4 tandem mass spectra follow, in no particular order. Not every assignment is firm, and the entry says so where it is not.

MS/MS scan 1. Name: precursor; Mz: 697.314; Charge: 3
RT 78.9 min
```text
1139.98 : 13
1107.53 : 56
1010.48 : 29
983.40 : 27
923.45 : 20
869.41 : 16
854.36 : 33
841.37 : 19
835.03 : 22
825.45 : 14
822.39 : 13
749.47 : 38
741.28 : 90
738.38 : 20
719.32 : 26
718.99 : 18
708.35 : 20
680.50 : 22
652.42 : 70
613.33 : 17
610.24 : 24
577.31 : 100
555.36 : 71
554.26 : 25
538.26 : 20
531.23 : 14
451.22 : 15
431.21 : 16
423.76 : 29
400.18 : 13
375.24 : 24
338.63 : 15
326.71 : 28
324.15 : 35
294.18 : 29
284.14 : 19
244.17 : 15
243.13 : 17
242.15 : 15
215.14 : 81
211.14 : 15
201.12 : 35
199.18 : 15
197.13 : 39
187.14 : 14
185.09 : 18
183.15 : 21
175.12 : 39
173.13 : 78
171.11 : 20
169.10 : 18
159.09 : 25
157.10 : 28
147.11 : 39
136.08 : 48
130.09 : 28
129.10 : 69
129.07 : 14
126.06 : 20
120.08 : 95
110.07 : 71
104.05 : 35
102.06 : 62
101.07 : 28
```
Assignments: 147.11 y1 | 294.18 y2 | 577.31 y4 | 708.35 y5 | 822.39 y6 | 923.45 y7 | 1010.48 y8 | 1107.53 y9 | 554.26 y9²⁺ | 324.15 b2 | 610.24 b5 | 741.28 b6 | 854.36 b7 | 983.40 b8 | 129.10 y1-H2O | 130.09 y1-NH3 | 400.18 int PSTN | 431.21 int PWF | 531.23 int PSTNM | 102.06 imm(E) | 104.05 imm(M) | 110.07 imm(H) | 120.08 imm(F) | 159.09 imm(W)
Potential peptides:
1. WHGDNMLEPSTNMPWFK (0.99)
Molecular formula: C95H132N24O26S2
Monoisotopic mass: 2088.9186 Da
Observed mass: 2088.920 Da
Order not shown by the fragments: W1-H2, G3-N5, P14-W15

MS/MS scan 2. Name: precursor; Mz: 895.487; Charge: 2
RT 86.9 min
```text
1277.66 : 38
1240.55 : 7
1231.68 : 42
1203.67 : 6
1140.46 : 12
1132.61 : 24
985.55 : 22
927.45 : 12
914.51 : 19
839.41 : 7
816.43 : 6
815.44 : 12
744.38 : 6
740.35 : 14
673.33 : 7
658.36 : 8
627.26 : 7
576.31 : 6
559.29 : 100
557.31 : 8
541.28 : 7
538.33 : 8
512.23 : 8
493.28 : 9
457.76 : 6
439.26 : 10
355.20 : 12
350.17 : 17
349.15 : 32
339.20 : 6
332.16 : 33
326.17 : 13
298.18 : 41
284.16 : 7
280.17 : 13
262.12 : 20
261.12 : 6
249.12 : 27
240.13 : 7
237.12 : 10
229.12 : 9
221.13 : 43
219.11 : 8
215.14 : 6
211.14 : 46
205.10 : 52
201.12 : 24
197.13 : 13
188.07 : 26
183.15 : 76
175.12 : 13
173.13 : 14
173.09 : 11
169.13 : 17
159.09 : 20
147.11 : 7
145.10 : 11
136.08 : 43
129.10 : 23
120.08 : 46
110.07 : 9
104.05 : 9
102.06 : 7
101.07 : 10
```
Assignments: 205.10 y1 | 262.12 y2 | 349.15 y3 | 559.29 y5 | 658.36 y6 | 576.31 b5 | 815.44 b8 | 914.51 b9 | 457.76 b9²⁺ | 985.55 b10 | 493.28 b10²⁺ | 1132.61 b11 | 1231.68 b12 | 541.28 y5-H2O | 240.13 int PAA | 280.17 int PIS-H2O | 298.18 int PIS | 339.20 int PAAV | 355.20 int PISG | 557.31 int PAAVAF | 120.08 imm(F) | 136.08 imm(Y) | 159.09 imm(W)
Potential peptides:
1. KIGYNPAAVAFVPISGW (0.99)
Molecular formula: C87H128N20O21
Monoisotopic mass: 1788.9563 Da
Observed mass: 1788.959 Da
Order not shown by the fragments: K1-N5, P6-A8, P13-I14

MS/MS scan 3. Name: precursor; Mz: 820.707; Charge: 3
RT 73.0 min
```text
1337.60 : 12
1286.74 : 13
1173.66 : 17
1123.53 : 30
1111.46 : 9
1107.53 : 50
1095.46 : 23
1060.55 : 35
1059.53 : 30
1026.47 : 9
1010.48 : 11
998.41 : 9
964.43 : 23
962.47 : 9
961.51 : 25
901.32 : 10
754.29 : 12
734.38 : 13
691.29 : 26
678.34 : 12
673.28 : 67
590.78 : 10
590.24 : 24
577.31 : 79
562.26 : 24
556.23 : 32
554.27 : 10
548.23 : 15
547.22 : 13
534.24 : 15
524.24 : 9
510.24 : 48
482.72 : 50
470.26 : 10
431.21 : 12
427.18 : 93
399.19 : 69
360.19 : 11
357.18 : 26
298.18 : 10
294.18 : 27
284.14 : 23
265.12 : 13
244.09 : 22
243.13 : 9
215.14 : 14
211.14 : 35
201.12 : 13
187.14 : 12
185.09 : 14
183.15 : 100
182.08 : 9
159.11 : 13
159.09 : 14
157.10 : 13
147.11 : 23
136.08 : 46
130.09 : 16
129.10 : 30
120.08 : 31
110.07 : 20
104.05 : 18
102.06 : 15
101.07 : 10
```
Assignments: 147.11 y1 | 294.18 y2 | 577.31 y4 | 1026.47 y8 | 1123.53 y9 | 562.26 y9²⁺ | 211.14 b2 | 298.18 b3 | 678.34 b6 | 964.43 b9 | 482.72 b9²⁺ | 1095.46 b10 | 548.23 b10²⁺ | 1337.60 b12 | 129.10 y1-H2O | 130.09 y1-NH3 | 962.47 y8-CH4SO | 1059.53 y9-CH4SO | 183.15 a2 | 431.21 int PWF | 547.22 int PSTNM[Oxidation] | 102.06 imm(E) | 104.05 imm(M) | 110.07 imm(H) | 120.08 imm(F) | 159.09 imm(W)
Potential peptides:
1. PISGWHGDNMLEPSTNM[Oxidation]PWFK (0.80)
2. PISGWHGDNM[Oxidation]LEPSTNMPWFK (0.15)
Observed mass: 2459.099 Da

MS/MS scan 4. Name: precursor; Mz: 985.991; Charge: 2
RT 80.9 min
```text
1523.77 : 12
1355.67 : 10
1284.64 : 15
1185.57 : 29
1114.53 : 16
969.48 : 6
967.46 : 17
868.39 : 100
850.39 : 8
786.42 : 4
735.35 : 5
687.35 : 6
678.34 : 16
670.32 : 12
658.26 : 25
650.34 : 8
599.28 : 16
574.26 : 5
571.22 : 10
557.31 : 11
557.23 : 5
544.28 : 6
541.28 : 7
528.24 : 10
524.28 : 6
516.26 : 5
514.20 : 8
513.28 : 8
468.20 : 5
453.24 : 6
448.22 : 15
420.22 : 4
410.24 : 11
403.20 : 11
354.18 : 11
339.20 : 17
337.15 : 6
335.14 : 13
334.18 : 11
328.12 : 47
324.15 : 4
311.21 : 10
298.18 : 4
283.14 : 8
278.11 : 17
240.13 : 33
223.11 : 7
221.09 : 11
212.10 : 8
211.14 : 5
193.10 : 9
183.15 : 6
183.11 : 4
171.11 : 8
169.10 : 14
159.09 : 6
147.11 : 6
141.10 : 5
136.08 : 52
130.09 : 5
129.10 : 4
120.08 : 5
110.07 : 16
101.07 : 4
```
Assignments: 328.12 y3 | 514.20 y4 | 571.22 y5 | 658.26 y6 | 868.39 y8 | 967.46 y9 | 1114.53 y10 | 1185.57 y11 | 1284.64 y12 | 1355.67 y13 | 678.34 y13²⁺ | 1523.77 y15 | 171.11 b2 | 334.18 b3 | 448.22 b4 | 687.35 b7 | 786.42 b8 | 850.39 y8-H2O | 528.24 b5-NH3 | 599.28 b6-NH3 | 670.32 b7-NH3 | 420.22 a4 | 141.10 int PA-CO | 169.10 int PA | 183.15 int PI-CO | 193.10 int GY-CO | 211.14 int PI | 212.10 int NP | 221.09 int GY | 240.13 int PAA | 278.11 int YN | 283.14 int NPA | 298.18 int PIS | 324.15 int WH | 335.14 int GYN | 339.20 int PAAV | 354.18 int NPAA | 410.24 int PAAVA | 468.20 int SGWH | 541.28 int PISGW | 557.31 int PAAVAF | 110.07 imm(H) | 120.08 imm(F) | 136.08 imm(Y) | 159.09 imm(W)
Potential peptides:
1. IGYNPAAVAFVPISGWHGD (0.99)
Molecular formula: C93H131N23O25
Monoisotopic mass: 1969.9686 Da
Observed mass: 1969.967 Da
Order not shown by the fragments: I1-G2, P5-A6, P12-I13, H17-D19

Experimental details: Sample source (organism): Drosophila melanogaster. The digesting enzyme was trypsin. The measurements used Q Exactive as the mass spectrometer and HCD for fragmentation.